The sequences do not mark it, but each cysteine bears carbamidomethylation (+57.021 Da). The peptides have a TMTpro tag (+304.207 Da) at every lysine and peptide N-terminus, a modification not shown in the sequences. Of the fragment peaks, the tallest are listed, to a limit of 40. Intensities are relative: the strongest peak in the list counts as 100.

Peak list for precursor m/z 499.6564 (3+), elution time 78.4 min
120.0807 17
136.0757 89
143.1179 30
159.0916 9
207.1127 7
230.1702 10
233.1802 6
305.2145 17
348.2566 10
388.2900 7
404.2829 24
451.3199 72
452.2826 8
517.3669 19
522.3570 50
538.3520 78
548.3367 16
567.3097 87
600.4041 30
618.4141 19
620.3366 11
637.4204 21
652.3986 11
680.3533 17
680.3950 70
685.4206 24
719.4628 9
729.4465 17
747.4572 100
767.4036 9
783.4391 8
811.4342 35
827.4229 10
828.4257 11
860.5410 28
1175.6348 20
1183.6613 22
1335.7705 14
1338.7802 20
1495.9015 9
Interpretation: VLTELVSK (near certain)
Theoretical neutral mass: 1495.9471 Da
Mass error: +0.2 ppm
Intensity explained: 40%
Bond coverage: 7 of 7
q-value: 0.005
Neutral mass: 1495.947 Da
Stretches of unproven order: none
Annotated peaks: intact tag = 305.2145; b(1) = 404.2829; y(1) = 451.3199; b(2) = 517.3669; y(2) = 538.3520; b(3)-18 = 600.4041; b(3) = 618.4141; y(3) = 637.4204; a(4) = 719.4628; b(4)-18 = 729.4465; b(4) = 747.4572; b(5) = 860.5410

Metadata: organism=Rattus norvegicus. Sample conditions: material: hippocampus; time: aged (70 weeks old at start); tmt mix: ethanol gavage and water gavage rats; fraction: 15. The enzyme used for digestion was trypsin. Instrument = Q Exactive HF.